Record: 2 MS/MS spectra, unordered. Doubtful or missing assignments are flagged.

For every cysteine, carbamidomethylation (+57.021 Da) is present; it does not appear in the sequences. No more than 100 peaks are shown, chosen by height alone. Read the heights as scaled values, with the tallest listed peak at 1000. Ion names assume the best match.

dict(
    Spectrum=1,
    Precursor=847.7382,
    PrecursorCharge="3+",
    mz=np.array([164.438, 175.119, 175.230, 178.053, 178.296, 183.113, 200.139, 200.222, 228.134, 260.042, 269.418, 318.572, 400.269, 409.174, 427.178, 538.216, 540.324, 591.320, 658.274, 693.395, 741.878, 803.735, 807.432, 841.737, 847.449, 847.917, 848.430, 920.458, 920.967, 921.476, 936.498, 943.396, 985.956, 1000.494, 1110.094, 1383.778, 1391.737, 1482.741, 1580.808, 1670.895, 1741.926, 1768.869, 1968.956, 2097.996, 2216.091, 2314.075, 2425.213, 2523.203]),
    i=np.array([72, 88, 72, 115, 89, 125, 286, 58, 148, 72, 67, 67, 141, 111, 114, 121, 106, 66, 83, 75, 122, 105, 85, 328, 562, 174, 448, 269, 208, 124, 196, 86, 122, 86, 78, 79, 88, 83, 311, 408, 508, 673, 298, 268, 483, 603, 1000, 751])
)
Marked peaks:
175.119 → y1
200.139 → a2
228.134 → b2
400.269 → y3
427.178 → b4-NH3
540.324 → y5-H3PO4
807.432 → y16-H3PO4++
841.737 → precursor-H2O+++
920.458 → y18++
920.967 → y18++ isotope
921.476 → y18++ 2nd isotope
943.396 → b9-H2O
1383.778 → y14-H3PO4
1580.808 → y15
1670.895 → y17-H3PO4
1741.926 → y18-H3PO4
1768.869 → y17
1968.956 → y19
2097.996 → y20
2216.091 → y22-H3PO4
2314.075 → y22
Shortlist:
* QVDTEEAGMVTAATASNVKAS[Phospho]PKR, 0.90
Calculated monoisotopic mass: 2540.1942 Da
Mass error: -0.6 ppm
Share of listed intensity explained: 53%
Bonds covered: 8 of 23
From protein: PC4 and SFRS1-interacting protein (Psip1, Q99JF8)
Taxon: Mus musculus
Order not shown by the fragments: Q1-V2, D3-T4, G8-M9, V10-S21, P22-K23

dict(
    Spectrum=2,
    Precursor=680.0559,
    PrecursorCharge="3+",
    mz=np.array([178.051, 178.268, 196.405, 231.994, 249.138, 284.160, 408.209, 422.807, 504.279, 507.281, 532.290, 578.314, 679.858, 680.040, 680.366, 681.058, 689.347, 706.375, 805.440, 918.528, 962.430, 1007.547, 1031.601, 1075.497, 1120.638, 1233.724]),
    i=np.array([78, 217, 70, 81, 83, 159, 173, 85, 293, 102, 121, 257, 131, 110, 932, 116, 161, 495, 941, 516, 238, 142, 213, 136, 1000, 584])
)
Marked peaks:
284.160 → int(PSV)
408.209 → y4
504.279 → b10++
507.281 → y5
578.314 → y6
689.347 → y7-NH3
706.375 → y7
805.440 → y8
918.528 → y9
1007.547 → b10
1031.601 → y10
1120.638 → b11
1233.724 → b12
Shortlist:
* [Delta:H(2)C(2)]-KKPAGPSVSELIVQAVSSSK, 0.30

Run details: Derived from Mus musculus. Peptides were produced with trypsin as the protease. Instrument | Orbitrap Fusion Lumos. Multiply charged fragments may be listed at their singly charged m/z, since the data were charge-deconvoluted.